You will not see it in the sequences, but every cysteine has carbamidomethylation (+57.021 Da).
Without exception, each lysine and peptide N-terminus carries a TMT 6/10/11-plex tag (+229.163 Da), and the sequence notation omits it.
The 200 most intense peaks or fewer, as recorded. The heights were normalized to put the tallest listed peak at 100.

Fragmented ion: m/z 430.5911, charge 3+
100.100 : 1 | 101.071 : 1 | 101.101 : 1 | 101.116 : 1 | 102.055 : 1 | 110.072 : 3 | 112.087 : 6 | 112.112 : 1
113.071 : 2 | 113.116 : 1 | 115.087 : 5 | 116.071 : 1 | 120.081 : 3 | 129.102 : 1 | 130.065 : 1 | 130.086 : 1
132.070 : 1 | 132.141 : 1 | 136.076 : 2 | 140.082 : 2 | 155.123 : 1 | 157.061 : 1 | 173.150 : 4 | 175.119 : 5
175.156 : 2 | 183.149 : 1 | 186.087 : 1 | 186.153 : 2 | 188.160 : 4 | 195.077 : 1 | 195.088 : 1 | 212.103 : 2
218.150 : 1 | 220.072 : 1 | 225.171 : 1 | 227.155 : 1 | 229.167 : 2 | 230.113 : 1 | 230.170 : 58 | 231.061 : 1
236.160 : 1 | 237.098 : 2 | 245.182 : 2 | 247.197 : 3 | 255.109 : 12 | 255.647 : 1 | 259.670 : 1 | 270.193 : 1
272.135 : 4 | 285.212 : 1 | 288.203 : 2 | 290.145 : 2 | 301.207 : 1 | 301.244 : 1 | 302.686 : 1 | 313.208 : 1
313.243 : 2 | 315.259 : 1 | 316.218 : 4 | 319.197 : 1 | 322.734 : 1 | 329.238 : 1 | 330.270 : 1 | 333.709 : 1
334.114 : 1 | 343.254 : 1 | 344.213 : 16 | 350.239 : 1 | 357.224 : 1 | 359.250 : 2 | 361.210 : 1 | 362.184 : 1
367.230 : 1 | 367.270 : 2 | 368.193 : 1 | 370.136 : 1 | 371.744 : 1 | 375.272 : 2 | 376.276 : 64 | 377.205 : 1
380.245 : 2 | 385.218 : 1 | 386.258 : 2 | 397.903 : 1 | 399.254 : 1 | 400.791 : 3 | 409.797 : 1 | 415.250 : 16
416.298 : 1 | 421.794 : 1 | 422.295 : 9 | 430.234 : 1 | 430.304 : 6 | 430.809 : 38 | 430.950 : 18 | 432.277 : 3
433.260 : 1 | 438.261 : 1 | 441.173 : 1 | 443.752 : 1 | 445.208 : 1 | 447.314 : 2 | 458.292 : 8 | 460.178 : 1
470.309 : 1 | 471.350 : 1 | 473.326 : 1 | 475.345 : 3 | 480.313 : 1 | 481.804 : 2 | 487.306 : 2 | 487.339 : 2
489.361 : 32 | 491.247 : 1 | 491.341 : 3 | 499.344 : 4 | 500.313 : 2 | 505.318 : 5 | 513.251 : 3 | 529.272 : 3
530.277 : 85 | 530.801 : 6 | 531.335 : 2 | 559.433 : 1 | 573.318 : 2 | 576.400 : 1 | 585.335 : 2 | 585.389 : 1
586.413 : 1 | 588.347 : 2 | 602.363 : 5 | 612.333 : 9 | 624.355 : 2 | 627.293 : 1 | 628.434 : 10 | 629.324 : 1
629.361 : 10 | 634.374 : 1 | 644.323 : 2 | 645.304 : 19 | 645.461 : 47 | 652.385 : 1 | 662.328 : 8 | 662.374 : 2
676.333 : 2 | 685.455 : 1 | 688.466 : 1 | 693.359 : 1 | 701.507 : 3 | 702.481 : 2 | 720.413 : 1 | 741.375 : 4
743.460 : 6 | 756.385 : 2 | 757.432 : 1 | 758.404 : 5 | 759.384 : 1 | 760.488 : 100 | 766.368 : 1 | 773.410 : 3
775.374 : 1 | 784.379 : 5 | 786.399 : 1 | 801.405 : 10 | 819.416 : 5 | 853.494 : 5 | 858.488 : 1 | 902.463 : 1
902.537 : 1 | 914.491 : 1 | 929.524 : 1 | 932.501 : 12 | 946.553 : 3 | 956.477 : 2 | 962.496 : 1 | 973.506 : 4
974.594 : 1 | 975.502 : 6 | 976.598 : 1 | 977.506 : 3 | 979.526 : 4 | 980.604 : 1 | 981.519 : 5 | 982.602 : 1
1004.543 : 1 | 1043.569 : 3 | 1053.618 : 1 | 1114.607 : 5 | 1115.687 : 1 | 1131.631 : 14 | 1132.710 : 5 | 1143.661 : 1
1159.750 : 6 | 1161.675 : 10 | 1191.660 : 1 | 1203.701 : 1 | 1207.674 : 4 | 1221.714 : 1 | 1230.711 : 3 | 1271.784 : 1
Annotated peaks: 376.276 is y1 | 489.361 is y2 | 245.182 is y2++ | 645.461 is y3 | 760.488 is y4 | 438.261 is y5++ | 946.553 is y6 | 344.213 is b1 | 415.250 is b2 | 530.277 is b3 | 645.304 is b4 | 801.405 is b5 | 914.491 is b6 | 359.250 is y1-NH3 | 471.350 is y2-H2O | 628.434 is y3-NH3 | 743.460 is y4-NH3 | 371.744 is y4-H2O++ | 858.488 is y5-NH3 | 929.524 is y6-NH3 | 513.251 is b3-NH3 | 627.293 is b4-H2O | 784.379 is b5-NH3 | 316.218 is a1 | 773.410 is a5 | 231.061 is int DD | 270.193 is int RL | 272.135 is int DR | 385.218 is int DRL | 112.087 is R-NH3 immonium | 230.170 is intact tag
Best hit: NADDRLK
Certainty: almost certain, 99%
Modified residues: only the fixed ones | Precursor error: +0.8 ppm | Share of listed intensity explained: 54% | Neutral mass: 1288.751 Da | Order taken from the database: none

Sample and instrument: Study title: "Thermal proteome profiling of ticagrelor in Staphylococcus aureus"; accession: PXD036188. Source species: Staphylococcus aureus. Sample conditions: tmt mix: ticagrelor doses and temperatures (2D thermal proteome profiling). Protease: trypsin. The instrument was Q Exactive.